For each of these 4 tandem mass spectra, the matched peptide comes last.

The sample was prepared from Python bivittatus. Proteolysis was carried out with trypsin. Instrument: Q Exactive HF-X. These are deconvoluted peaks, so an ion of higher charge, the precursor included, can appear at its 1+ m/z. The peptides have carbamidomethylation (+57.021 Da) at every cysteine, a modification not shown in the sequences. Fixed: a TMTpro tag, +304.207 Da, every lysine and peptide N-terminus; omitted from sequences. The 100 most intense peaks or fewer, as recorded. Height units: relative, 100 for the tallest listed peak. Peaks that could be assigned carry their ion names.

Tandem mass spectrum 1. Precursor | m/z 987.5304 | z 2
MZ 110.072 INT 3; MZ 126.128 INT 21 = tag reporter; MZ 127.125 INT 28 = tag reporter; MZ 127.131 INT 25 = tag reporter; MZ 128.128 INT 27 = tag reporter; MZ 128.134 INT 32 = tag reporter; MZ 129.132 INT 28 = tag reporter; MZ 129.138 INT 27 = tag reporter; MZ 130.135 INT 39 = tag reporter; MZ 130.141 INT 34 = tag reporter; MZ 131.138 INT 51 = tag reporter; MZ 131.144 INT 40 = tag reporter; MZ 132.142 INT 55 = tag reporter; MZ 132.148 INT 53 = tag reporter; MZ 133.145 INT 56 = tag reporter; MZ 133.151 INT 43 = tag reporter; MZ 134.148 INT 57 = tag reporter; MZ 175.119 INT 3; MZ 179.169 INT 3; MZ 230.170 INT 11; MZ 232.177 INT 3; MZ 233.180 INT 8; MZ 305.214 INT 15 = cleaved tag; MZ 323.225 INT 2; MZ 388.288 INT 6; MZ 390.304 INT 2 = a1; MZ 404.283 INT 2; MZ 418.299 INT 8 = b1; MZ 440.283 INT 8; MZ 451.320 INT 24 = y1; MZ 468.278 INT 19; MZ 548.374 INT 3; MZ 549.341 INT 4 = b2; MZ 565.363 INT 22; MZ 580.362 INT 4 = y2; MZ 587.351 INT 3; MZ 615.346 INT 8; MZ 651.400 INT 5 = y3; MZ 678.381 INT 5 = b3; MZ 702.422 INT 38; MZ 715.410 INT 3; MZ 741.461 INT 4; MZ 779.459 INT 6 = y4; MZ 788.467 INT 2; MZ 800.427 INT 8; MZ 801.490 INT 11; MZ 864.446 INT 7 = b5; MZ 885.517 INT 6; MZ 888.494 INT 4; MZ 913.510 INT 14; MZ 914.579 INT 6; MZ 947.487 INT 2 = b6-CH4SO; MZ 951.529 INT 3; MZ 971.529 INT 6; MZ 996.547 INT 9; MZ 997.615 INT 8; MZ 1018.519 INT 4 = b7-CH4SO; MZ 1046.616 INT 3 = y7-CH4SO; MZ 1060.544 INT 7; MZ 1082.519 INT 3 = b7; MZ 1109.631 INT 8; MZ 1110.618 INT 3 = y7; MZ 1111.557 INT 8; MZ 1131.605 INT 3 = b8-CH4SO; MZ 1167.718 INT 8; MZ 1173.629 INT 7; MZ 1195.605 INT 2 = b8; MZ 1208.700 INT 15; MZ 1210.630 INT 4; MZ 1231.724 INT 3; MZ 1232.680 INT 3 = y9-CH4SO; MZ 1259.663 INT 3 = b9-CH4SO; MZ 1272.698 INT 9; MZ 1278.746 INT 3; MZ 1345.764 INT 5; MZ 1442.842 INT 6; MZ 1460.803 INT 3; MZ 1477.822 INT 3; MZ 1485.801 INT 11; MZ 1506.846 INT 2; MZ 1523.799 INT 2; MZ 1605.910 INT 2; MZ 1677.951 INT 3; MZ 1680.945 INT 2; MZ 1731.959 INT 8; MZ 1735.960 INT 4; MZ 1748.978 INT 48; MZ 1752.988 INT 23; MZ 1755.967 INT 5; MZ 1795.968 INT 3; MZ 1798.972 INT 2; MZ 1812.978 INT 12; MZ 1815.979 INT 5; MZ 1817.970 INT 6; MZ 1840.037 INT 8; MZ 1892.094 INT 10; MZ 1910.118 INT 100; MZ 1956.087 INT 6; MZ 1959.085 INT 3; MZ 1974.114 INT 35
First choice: LMEADM[+15.9949]AIQAEK
Confidence: 90%
Lower-ranked matches: none in contention

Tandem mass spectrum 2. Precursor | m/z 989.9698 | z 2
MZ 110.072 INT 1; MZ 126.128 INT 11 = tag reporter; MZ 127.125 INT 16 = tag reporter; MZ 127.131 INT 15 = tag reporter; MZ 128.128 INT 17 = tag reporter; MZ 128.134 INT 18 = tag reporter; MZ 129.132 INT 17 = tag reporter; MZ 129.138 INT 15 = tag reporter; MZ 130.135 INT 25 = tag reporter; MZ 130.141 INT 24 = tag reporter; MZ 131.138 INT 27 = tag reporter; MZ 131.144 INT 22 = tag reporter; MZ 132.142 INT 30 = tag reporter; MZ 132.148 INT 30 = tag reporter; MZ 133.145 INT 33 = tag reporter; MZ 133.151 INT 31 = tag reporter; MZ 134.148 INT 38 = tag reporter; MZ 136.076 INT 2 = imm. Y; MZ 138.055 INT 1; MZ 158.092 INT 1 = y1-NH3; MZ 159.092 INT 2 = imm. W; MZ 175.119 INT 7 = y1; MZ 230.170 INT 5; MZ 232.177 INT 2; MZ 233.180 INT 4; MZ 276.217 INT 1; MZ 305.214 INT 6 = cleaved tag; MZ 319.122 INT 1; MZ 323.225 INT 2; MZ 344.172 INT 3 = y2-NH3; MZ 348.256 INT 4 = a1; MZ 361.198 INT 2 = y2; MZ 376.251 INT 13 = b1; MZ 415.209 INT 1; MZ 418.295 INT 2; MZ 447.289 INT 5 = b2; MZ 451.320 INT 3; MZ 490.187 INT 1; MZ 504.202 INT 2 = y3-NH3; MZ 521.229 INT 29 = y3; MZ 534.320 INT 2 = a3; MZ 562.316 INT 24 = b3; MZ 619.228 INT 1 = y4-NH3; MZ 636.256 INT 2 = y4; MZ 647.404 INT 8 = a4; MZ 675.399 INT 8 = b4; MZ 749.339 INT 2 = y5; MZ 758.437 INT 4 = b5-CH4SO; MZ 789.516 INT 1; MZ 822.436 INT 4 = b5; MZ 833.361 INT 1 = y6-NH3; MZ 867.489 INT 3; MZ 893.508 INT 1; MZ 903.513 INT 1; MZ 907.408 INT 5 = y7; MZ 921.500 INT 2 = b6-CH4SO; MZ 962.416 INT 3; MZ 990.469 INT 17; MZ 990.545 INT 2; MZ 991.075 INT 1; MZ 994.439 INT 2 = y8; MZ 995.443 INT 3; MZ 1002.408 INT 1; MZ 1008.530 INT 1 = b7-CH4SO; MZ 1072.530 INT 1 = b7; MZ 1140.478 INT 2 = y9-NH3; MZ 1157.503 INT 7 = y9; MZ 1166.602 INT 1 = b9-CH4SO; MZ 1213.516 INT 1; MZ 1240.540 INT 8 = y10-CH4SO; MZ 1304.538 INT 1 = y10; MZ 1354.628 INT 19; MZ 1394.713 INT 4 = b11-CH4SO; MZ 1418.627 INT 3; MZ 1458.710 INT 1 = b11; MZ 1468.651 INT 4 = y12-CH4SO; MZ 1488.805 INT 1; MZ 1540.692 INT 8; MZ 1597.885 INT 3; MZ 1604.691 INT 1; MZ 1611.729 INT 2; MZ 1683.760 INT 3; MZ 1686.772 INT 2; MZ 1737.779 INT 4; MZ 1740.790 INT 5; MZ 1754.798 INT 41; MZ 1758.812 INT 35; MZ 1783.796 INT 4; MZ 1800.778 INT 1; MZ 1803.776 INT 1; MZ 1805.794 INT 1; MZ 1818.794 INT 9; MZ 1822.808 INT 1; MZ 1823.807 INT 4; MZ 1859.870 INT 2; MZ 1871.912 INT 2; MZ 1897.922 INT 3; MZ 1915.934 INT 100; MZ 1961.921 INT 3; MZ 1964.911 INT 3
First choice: AADIM[+15.9949]YSGTIDCWR
Confidence: 99%
Lower-ranked matches: none in contention

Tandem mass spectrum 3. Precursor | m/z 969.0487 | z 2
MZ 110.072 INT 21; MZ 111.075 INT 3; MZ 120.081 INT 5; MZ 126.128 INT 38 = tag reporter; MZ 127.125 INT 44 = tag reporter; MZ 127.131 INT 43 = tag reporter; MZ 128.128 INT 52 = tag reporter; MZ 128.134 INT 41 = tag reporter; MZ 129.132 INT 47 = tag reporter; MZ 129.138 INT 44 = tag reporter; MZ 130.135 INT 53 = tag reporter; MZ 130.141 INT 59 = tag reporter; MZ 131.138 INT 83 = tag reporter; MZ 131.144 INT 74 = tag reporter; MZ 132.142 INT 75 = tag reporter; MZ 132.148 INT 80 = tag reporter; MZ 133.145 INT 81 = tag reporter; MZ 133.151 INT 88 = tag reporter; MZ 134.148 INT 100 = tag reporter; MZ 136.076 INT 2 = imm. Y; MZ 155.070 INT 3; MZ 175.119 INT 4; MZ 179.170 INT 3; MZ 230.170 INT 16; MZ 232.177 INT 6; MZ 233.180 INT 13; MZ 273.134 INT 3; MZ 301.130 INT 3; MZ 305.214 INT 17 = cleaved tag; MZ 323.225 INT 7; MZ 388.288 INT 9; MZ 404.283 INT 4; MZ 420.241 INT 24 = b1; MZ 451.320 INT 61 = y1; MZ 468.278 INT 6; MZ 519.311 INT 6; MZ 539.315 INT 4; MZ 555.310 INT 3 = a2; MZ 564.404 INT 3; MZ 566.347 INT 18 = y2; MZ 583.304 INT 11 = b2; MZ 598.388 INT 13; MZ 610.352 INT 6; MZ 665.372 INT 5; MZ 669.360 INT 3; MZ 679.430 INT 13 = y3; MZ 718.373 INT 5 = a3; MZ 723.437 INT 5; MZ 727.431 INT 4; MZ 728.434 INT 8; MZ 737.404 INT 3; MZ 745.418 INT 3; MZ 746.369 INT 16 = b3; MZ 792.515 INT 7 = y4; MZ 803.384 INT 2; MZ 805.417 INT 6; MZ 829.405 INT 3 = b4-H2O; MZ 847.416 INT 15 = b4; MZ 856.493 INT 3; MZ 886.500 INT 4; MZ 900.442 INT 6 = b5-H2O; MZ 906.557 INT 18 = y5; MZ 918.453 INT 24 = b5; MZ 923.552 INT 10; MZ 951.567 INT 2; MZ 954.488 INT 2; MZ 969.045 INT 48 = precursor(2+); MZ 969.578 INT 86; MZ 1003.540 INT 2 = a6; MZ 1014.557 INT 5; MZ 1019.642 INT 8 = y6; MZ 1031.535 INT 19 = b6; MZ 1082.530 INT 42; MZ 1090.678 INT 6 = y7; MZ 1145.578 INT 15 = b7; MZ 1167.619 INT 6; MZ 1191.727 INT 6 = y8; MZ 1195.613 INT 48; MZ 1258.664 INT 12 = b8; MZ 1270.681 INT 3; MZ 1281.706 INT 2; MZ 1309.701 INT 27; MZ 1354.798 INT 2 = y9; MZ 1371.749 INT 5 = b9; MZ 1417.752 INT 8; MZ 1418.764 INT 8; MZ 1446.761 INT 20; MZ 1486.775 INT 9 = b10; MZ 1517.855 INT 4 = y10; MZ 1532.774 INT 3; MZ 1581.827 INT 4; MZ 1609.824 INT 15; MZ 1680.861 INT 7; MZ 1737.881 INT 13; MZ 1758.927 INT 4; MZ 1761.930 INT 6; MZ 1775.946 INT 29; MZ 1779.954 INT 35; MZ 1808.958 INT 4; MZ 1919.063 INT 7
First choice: DYYTAINLLDK
Confidence: 99%
Lower-ranked matches: none in contention

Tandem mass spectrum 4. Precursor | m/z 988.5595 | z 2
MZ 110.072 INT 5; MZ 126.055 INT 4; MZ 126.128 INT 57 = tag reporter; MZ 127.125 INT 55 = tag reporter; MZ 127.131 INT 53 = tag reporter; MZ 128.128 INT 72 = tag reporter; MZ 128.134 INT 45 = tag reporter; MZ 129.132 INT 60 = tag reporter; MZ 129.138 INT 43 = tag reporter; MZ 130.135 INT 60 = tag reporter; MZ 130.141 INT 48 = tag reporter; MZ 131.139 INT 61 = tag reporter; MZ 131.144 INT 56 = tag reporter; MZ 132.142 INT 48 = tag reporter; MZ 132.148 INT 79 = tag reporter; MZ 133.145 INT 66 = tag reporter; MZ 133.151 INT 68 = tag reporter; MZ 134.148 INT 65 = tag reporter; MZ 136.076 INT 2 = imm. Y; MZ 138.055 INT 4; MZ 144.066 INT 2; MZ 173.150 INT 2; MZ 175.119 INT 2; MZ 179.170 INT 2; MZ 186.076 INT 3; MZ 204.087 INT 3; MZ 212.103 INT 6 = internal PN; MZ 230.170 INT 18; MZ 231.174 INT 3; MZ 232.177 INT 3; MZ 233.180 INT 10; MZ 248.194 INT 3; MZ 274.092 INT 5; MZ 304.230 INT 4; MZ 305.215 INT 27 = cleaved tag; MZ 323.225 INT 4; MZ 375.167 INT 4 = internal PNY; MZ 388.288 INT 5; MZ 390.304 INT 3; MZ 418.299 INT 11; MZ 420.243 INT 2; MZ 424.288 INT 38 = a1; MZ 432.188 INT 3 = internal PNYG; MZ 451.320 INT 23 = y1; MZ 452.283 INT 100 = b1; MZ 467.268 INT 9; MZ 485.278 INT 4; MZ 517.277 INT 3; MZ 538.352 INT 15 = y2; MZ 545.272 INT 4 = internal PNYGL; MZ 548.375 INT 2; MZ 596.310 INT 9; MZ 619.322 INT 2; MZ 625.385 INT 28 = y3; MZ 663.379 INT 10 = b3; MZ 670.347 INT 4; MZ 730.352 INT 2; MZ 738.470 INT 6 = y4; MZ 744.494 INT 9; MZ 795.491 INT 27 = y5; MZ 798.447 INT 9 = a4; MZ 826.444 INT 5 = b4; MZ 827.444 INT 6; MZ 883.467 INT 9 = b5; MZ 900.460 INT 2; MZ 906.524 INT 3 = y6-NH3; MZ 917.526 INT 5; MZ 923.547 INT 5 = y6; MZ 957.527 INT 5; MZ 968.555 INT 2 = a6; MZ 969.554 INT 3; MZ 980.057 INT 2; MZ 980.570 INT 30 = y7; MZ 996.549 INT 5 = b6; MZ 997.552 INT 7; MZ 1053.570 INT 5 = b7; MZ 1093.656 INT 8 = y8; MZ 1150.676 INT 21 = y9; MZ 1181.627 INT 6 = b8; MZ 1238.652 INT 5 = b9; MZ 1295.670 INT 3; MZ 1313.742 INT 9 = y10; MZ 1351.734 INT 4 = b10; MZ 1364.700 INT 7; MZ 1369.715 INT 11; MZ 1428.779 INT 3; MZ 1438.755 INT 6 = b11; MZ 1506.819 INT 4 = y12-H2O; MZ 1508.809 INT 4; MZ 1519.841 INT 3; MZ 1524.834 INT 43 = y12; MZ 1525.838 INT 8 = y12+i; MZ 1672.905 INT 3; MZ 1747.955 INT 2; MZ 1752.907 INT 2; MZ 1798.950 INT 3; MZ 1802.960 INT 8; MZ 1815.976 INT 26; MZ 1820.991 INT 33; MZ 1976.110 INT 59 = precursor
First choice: FPNYGLGQGLSSK
Confidence: 99%
Lower-ranked matches: none in contention